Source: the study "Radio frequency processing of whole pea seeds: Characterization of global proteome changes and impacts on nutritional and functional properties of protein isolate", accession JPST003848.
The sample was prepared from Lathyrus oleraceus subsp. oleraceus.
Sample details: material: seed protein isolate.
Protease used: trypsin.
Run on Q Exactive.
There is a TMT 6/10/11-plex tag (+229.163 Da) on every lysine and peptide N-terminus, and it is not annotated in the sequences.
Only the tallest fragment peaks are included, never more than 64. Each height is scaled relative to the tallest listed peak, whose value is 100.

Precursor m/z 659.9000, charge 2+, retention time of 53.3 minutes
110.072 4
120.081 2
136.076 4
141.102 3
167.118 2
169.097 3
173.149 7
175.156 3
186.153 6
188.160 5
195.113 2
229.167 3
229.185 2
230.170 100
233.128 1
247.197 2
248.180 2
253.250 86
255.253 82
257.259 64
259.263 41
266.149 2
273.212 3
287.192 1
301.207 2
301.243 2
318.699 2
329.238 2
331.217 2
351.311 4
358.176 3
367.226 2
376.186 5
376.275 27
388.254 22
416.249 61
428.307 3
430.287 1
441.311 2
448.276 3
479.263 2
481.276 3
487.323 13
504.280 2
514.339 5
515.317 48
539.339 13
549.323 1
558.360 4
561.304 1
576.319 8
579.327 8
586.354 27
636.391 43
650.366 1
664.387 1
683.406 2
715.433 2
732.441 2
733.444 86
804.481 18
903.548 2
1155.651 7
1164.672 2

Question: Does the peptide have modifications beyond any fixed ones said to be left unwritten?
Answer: None.

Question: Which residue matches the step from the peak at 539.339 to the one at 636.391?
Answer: That is a gap of 97.052, so it matches proline (P) (residue mass 97.053).

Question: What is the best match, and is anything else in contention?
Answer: WVAPPYK (confidence 0.99)

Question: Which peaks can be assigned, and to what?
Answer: 136.076 immonium Y, 141.102 int(AP-CO), 167.118 int(PP-CO), 169.097 int(AP), 195.113 int(PP), 230.170 intact tag, 266.149 int(APP), 358.176 int(PPY), 367.226 y4++, 376.275 y1, 388.254 a1, 416.249 b1, 487.323 a2, 515.317 b2, 539.339 y2, 558.360 a3, 586.354 b3, 636.391 y3, 683.406 b4, 715.433 y4-H2O, 733.444 y4, 804.481 y5, 903.548 y6

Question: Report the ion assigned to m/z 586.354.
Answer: It is b3 at m/z 586.354: the first 3 residues (WVA), charge 1+.

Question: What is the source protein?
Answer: dihydroxy-acid dehydratase (KIW84_014941, A0A9D5BNY2, Pisum sativum), residues 597 to 603.

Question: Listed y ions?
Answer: y1, y2, y3, y4, y5 and y6.